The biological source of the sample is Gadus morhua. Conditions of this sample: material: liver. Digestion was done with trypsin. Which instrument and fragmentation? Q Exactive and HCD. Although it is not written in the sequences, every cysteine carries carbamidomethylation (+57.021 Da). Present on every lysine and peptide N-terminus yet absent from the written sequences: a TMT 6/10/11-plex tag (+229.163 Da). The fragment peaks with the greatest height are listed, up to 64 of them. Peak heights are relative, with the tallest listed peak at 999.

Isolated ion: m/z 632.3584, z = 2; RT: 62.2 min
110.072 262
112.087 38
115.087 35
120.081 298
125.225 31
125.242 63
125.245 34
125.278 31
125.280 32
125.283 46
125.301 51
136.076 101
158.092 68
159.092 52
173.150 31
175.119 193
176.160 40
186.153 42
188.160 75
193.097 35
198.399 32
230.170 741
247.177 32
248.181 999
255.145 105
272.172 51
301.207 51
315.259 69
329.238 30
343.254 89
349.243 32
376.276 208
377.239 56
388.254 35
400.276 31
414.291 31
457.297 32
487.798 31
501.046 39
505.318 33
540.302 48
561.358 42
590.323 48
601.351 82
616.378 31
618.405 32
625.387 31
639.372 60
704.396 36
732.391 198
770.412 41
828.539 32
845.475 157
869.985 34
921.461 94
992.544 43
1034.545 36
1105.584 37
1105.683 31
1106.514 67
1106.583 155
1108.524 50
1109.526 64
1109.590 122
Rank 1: INSGMLFPR
Confidence in the match: near certain, 99%
Molecular formula: C54[13C]4H95N14[15N]O14S
Precursor error: +1.1 ppm
Cleavages seen: 7 of 8
Organism: Gadus morhua
Neutral mass: 1262.702 Da
Termini: one end was not made by the enzyme
Residues whose order the peaks leave open: S3-G4
What each peak is:
* 230.170 = tag ion
* 120.081 = imm. F
* 732.391 = b5
* 175.119 = y1
* 845.475 = b6
* 255.145 = y2-NH3
* 921.461 = y8
* 343.254 = b1
* 601.351 = b4
* 315.259 = a1
* 158.092 = y1-NH3
* 272.172 = y2
* 992.544 = b7
* 112.087 = imm. R-NH3
* 704.396 = a5
* 457.297 = b2